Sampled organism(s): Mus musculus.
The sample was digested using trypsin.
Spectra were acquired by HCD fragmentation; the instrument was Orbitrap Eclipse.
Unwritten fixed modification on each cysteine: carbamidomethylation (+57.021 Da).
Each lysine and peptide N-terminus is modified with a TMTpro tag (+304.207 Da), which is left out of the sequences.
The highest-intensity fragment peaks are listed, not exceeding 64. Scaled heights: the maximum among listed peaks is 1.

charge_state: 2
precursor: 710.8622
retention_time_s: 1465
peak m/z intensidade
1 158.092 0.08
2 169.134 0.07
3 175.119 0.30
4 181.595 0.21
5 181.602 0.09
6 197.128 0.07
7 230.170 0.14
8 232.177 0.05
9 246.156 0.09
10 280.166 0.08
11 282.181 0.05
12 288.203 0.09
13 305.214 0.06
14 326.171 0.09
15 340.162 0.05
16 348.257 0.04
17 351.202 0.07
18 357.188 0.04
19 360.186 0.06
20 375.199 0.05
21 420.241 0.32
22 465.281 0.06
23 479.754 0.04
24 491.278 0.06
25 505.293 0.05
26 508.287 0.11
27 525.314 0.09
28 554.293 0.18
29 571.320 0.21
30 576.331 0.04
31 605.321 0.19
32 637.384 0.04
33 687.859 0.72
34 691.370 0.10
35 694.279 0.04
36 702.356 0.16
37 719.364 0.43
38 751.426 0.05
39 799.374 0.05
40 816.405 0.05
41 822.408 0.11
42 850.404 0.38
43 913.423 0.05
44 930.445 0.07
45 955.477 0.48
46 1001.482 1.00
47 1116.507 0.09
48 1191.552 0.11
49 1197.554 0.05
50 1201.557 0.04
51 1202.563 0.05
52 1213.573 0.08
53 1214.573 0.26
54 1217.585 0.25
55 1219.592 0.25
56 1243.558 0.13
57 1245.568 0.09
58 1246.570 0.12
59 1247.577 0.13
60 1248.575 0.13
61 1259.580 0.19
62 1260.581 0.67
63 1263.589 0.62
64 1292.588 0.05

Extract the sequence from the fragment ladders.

The neutral mass calculated from the precursor m/z 710.8622 and charge 2+ is 1419.710 Da.

y ladder from the C-terminus, baseline water + proton = 19.018:
y1 175.119: +156.101 = R
y2 246.156: +71.037 = A
y3 375.199: +129.043 = a gap consistent with E
y5 571.320: +196.121 = a gap that could be P + V
y6 702.356: +131.036 = M
y7 816.405: +114.049 = N
y8 930.445: +114.040 = N
y9 1001.482: +71.037 = A
Taking the last y ion from MH+ leaves 419.24 = D with the terminal +304.21

Series: b; read from: N-terminus; start: a proton (1.007):
b1 420.241: +419.234 = D with the terminal +304.21
b2 491.278: +71.037 = A
b3 605.321: +114.043 = N
b4 719.364: +114.043 = N
b5 850.404: +131.040 = M

Putting the steps together: DANNM[gap 196.121][gap 129.043]AR. This is not a full sequence.

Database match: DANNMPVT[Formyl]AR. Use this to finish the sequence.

PV weighs 196.121, for the gap of 196.121.
T[Formyl] weighs 129.043, for the gap of 129.043.
The whole peptide comes to 1419.710 Da, against 1419.710 measured.

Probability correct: 90%
Matched peaks: y1-NH3 158.09, y1 175.12, y2 246.16, whole tag 305.21, PVT[Formyl] internal 326.17, y3-H2O 357.19, y3 375.20, b1 420.24, b2 491.28, y5-NH3 554.29, y5 571.32, b3 605.32, a4 691.37, y6 702.36, b4 719.36, y7-NH3 799.37, y7 816.41, a5 822.41, b5 850.40, y8-NH3 913.42, y8 930.45, y9 1001.48